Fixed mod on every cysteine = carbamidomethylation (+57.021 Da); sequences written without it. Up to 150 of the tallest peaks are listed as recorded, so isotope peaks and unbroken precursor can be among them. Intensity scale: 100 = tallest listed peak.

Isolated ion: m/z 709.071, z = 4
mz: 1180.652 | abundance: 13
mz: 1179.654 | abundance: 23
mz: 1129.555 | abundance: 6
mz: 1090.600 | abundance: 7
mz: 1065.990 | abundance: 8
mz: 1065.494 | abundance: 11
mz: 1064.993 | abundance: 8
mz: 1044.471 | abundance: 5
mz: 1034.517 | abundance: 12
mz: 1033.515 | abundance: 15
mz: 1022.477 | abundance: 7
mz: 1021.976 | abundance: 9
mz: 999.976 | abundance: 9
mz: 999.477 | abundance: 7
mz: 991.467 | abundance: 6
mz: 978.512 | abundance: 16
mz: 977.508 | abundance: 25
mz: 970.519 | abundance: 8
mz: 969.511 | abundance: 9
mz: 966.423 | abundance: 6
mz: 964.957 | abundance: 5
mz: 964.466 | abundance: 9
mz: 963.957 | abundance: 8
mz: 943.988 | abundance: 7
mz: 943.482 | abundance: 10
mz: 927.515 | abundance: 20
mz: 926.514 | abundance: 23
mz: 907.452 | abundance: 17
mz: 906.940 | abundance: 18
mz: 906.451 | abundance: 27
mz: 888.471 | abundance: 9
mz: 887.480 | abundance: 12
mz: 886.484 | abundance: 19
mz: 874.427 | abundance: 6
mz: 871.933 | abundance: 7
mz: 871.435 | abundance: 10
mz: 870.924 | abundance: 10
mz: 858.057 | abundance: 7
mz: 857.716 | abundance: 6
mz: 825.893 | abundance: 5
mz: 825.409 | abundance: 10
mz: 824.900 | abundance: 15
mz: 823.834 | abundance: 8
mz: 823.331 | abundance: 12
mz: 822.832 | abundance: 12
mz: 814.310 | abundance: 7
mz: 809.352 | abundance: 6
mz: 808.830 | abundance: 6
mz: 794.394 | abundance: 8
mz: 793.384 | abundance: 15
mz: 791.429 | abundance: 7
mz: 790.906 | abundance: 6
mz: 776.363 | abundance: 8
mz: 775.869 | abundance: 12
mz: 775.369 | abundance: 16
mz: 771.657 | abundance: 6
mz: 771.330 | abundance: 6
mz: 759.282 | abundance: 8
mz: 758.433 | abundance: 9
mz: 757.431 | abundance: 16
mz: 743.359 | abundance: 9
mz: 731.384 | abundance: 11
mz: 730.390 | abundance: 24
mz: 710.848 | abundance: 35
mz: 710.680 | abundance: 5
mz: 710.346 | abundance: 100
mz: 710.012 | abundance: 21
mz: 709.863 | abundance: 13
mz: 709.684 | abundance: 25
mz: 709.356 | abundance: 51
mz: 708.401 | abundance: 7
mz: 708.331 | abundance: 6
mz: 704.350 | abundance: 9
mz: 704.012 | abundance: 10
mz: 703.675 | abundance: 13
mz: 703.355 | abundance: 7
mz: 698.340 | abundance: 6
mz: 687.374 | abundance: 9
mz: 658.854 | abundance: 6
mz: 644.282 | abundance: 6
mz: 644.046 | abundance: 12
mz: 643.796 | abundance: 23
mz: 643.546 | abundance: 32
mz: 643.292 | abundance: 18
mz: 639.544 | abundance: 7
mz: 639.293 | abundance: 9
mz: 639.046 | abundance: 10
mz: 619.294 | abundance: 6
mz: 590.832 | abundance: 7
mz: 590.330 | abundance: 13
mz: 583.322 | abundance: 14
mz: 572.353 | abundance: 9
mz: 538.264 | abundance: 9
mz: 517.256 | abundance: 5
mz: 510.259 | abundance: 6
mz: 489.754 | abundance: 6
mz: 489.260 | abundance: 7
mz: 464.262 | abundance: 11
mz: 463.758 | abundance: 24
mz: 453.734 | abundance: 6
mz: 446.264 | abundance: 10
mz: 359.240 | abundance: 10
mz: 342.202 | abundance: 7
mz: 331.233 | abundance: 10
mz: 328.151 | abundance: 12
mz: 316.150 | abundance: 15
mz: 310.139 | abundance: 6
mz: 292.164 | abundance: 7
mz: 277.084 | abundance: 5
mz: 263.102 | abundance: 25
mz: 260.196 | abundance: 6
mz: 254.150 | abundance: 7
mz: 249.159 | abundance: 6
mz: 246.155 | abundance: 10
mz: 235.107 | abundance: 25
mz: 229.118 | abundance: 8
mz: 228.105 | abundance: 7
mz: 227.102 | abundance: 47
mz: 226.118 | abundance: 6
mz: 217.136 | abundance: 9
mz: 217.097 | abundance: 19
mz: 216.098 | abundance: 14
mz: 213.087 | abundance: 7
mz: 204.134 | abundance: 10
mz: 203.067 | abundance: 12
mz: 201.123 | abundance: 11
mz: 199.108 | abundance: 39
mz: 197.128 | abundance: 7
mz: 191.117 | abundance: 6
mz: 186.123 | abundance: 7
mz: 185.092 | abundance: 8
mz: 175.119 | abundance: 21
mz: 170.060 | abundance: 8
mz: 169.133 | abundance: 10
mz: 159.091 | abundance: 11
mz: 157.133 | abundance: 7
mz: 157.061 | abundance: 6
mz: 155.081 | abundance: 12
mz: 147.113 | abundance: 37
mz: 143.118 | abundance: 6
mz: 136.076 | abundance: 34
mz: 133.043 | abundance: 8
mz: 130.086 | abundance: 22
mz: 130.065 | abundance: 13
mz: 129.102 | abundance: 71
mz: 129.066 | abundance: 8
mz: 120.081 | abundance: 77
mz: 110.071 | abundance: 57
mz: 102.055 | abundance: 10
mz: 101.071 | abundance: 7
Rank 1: FDPETNSDDACTYHPGVPVFHDALK selected as M+1
Conf.: 90%
Explained intensity: 38% | From protein: Cysteine and histidine-rich domain-containing protein 1 (CHORDC1, Q9UHD1) | Protein's organism: Homo sapiens | Measured neutral mass: 2832.255 Da (M+1 peak) | Order not shown by the fragments: F1-D2, P3-N6, S7-D8, T12-Y13, P15-V17, P18-V19
Explained peaks:
mz,ion
120.081,immonium F
129.102,y1-H2O
110.071,immonium H
147.113,y1
136.076,immonium Y
643.546,y23 4+ isotope
906.451,y16 2+
235.107,a2
263.102,b2
730.390,y6
463.758,y8 2+
926.514,y8
643.796,y23 4+ 2nd isotope
1179.654,y11
130.086,y1-NH3
927.515,y8 isotope
643.292,y23 4+
583.322,y5
590.330,y11 2+
1180.652,y11 isotope
328.151,internal PET
644.046,y23 4+ 3rd isotope
731.384,y13-H2O 2+
1065.494,y19 2+ isotope
464.262,y8 2+ isotope
102.055,immonium E
331.233,y3
870.924,y15 2+
446.264,y4
964.466,y17 2+ isotope
963.957,y17 2+
133.043,immonium C(cam)
1064.993,y19 2+
1065.990,y19 2+ 2nd isotope
254.150,internal PGV
590.832,y11 2+ isotope
292.164,y5 2+
260.196,y2
658.854,y12 2+
790.906,y14 2+
310.139,internal PET-H2O

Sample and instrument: The sample was sourced from Homo sapiens. Conditions of this sample: strain: primary erythroid progenitor (CFU-E) cells; material: whole cell lysate; clinical group: healthy donor; treatment: unstimulated, growth factor deprived; method: label-free LC-MS/MS, Q Exactive. The proteins had been digested by trypsin. How were the ions fragmented? By HCD.